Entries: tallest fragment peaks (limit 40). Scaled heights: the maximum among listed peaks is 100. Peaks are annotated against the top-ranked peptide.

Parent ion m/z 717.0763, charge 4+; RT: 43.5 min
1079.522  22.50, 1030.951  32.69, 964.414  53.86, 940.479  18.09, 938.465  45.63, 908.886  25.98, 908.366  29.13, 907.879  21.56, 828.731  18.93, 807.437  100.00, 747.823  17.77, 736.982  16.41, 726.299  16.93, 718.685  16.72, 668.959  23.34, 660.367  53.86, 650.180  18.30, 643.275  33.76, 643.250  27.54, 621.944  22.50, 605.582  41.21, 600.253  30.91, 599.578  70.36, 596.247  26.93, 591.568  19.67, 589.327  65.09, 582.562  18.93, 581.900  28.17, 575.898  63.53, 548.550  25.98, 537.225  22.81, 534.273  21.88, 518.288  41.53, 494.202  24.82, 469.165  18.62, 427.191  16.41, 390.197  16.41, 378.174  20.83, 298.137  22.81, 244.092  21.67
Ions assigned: [(518.288, "y5"), (589.327, "y6 +A"), (660.367, "y7 +A"), (807.437, "y8 +F"), (938.465, "y9 +M"), (643.250, "b11^2"), (581.900, "b15^3"), (907.879, "b16^2 +A"), (605.582, "b16^3"), (964.414, "b17^2 +L"), (643.275, "b17^3"), (244.092, "GAD internal")]
Proposed sequence: HGADVNC[Carbamidomethyl]HQHEHGYTALMFAALSGNK
Confidence: 90%
Alternatives: none close
Calculated monoisotopic mass: 2864.2871 Da
Share of listed intensity explained: 43%
Cleavages seen: 8 of 25
Taxon: Homo sapiens
Precursor neutral mass: 2864.276 Da

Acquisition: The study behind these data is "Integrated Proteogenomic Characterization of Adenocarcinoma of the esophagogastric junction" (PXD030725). This sample is of Homo sapiens origin. Sample conditions: material: esophagogastric junction tissue. The protein sample was treated with trypsin for digestion. The instrument was autoflex.